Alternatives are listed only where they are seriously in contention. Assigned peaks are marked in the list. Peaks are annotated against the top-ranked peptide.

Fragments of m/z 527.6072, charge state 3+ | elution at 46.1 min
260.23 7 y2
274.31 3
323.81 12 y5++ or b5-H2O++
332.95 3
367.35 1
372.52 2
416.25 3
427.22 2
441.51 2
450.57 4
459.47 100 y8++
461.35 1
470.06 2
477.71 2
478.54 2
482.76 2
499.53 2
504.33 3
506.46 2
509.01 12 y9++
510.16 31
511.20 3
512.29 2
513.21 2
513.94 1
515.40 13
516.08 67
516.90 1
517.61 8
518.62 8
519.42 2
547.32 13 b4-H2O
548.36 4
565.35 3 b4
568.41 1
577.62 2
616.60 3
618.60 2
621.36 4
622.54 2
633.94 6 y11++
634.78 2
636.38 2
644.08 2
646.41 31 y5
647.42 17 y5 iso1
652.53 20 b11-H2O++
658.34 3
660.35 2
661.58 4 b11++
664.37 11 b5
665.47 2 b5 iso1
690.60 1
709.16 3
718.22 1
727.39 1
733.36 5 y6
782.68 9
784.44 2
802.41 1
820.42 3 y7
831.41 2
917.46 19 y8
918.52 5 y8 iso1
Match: QWLHVPSSEQEIK, probability 0.99
Error: +0.2 ppm; Explained intensity: 55%; Bonds covered: 7 of 12; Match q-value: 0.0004; Measured neutral mass: 1579.800 Da

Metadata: Sample organism: Magallana gigas. Sample details: material: gill mitochondria. The digesting enzyme was trypsin. Which fragmentation method? CID. The fragment scans are low resolution (about ±0.5 m/z).